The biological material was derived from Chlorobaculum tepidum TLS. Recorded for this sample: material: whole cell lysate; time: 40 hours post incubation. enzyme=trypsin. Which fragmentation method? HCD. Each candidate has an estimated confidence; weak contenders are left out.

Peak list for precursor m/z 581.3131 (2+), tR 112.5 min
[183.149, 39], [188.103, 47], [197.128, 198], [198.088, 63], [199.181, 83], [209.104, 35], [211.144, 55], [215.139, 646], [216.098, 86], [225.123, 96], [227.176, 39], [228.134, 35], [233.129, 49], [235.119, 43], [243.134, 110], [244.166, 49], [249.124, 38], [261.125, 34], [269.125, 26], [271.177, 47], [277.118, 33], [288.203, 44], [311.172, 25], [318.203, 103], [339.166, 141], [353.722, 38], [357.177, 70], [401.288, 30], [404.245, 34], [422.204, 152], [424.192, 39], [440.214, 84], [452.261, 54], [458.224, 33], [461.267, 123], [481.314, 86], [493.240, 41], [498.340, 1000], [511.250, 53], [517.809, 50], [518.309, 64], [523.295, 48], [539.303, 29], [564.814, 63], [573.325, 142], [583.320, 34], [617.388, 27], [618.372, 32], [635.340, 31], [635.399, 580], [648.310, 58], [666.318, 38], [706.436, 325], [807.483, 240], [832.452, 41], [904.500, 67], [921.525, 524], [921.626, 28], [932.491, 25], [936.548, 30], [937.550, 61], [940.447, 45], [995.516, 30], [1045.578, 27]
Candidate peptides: {"LAVETGSM[Oxidation]LPK": "60%", "other": "40%"}
Neutral mass: 1160.612 Da
Peak annotations: 244.166 (y2)